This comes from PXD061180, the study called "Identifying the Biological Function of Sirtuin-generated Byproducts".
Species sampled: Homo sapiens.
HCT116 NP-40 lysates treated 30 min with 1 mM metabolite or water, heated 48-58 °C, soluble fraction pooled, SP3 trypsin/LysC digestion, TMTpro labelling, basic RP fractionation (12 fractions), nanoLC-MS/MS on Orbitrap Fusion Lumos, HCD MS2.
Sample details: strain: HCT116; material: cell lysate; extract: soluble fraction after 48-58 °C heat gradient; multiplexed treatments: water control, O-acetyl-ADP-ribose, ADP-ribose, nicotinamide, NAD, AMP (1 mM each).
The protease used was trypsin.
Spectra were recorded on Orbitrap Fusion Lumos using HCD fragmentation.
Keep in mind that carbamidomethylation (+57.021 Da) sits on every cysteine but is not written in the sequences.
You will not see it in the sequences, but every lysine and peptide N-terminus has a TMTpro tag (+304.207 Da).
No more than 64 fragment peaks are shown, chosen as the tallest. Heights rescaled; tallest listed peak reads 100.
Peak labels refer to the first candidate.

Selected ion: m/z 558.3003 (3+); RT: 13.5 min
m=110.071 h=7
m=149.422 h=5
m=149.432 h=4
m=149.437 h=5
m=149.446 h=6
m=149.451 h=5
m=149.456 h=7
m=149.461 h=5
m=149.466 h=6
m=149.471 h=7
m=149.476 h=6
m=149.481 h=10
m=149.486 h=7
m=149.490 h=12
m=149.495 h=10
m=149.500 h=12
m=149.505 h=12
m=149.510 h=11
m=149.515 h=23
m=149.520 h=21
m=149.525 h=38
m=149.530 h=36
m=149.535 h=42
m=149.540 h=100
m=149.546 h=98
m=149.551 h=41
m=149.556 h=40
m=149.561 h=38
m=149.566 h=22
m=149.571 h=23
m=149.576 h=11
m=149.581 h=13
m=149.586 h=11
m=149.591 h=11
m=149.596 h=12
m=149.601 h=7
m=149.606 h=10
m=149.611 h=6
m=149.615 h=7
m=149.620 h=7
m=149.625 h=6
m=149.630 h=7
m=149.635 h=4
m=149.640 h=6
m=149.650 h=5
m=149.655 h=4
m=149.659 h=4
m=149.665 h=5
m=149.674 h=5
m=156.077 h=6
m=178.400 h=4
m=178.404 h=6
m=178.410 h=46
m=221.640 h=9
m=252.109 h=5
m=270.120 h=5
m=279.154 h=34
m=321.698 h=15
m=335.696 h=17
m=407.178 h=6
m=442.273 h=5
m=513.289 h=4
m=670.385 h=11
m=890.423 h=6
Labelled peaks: y1 +H (156.077), y2 +N (270.120), y3 +H (407.178), y7 (890.423), b1 +H (442.273), b1^2 (221.640), b2^2 +D (279.154), b3 +L (670.385), b3^2 (335.696), b6^2 +INQ (513.289), y2-H2O (252.109), imm H (110.071)
Peptide: HDLINQLQHNH
Confidence: likely
Neutral mass: 1671.879 Da